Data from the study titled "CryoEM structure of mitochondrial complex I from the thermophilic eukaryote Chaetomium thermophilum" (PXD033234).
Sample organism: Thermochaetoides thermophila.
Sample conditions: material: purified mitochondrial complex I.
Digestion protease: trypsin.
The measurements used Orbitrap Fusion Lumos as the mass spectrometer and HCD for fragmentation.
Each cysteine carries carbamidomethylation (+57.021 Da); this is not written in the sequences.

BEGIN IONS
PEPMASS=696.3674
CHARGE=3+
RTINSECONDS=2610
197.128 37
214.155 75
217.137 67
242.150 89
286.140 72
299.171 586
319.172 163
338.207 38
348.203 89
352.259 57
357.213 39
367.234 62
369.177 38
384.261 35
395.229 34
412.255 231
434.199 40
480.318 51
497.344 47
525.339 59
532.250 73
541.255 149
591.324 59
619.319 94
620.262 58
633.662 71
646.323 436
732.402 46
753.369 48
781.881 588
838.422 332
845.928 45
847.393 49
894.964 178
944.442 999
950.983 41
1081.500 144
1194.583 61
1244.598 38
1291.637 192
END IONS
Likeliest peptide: GIQLLGDVPLHPNIGEDGSR
Assignment confidence: confident, 99%
Molecular formula: C90H147N27O30
Share of listed intensity explained: 87%
Bonds covered: 12 of 19
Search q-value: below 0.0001
Species: Chaetomium thermophilum
Observed mass: 2086.080 Da
Order not fixed by the main ion series: G1-Q3, D7-V8, N13-I14, G15-E16, G18-R20
Fragment annotation: VP internal = 197.128, IQ-CO internal = 214.155, IQ internal = 242.150, LGD internal = 286.140, b3 = 299.171, y3 = 319.172, PLH internal = 348.203, GDVP internal = 369.177, a4 = 384.261, b4-NH3 = 395.229, b4 = 412.255, y4 = 434.199, a5 = 497.344, b5 = 525.339, y10-H2O 2+ = 532.250, y10 2+ = 541.255, y6 = 620.262, y12 2+ = 646.323, y14 2+ = 753.369, y15 2+ = 781.881, y16 2+ = 838.422, y8 = 847.393, y17 2+ = 894.964, y9 = 944.442, y10 = 1081.500, y11 = 1194.583, y12 = 1291.637